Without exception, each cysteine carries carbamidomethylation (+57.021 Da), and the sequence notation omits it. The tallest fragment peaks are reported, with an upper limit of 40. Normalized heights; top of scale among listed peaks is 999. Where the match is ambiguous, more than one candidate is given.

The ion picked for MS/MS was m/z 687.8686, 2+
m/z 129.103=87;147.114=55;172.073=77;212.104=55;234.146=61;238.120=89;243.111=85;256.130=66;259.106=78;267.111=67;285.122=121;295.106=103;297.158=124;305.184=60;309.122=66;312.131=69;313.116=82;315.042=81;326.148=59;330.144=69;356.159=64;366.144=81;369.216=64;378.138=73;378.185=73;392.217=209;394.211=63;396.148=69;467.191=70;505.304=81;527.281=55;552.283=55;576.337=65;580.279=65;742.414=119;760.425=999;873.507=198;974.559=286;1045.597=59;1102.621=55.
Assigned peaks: 147.114: y1 +K, 234.146: y2 +S, 305.184: y3 +A, 392.217: y4 +S, 505.304: y5 +L, 576.337: y6 +A, 760.425: y8 +PS, 873.507: y9 +L, 974.559: y10 +T, 1045.597: y11 +A, 1102.621: y12 +G, 330.144: b4, 129.103: y1-H2O, 742.414: y8-H2O, 312.131: b4-H2O, 313.116: b4-NH3, 172.073: internal-NG, 238.120: internal-PSA-H2O, 243.111: internal-NGA, 256.130: internal-PSA, 259.106: internal-SNG, 369.216: internal-LPSA
Leading candidate: ASNGATLPSALSASK
Conf.: 0.99
Modifications: none
Elemental formula: C57H99N17O22
Mass error: +5.5 ppm
Bonds covered: 11 of 14
Protein: BAR/IMD domain-containing adapter protein 2 (BAIAP2, Q9UQB8)
Taxon: Homo sapiens
Stretches of unproven order: A1-N3, P8-S9

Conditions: The origin of the sample is Homo sapiens. How were the ions fragmented? By HCD.